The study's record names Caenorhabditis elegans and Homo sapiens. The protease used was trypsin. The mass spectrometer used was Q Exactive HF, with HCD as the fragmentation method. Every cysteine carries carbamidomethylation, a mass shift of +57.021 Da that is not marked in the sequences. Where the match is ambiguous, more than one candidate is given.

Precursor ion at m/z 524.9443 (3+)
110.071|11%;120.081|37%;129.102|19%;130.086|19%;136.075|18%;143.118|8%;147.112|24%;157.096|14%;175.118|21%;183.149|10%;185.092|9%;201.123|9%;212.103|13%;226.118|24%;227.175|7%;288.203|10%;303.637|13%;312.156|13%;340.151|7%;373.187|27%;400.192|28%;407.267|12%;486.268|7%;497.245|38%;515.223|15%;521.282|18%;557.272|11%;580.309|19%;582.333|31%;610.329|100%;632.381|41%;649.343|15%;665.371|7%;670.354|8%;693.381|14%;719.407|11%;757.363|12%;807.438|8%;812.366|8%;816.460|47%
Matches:
1) NREPLM[Oxidation]PSPQFIK, firm, 99%
Molecular formula: C70H113N19O20S
Bond coverage: 8 of 12
Taxon: Homo sapiens
Observed mass: 1571.811 Da
Residues the ladder does not order: N1-E3, P9-Q10, F11-I12
Matched peaks:
- 120.08: immonium F
- 129.10: y1-H2O+
- 130.09: y1-NH3+
- 147.11: y1+
- 157.10: int. PS-CO
- 185.09: int. PS
- 226.12: int. PQ
- 373.19: int. PQF
- 400.19: b3+
- 407.27: y3+
- 486.27: int. PQFI
- 497.25: b4+
- 557.27: int. PSPQF
- 582.33: a5+
- 610.33: b5+
- 632.38: y5+
- 670.35: int. PSPQFI
- 719.41: y6+
- 757.36: b6+
- 816.46: y7+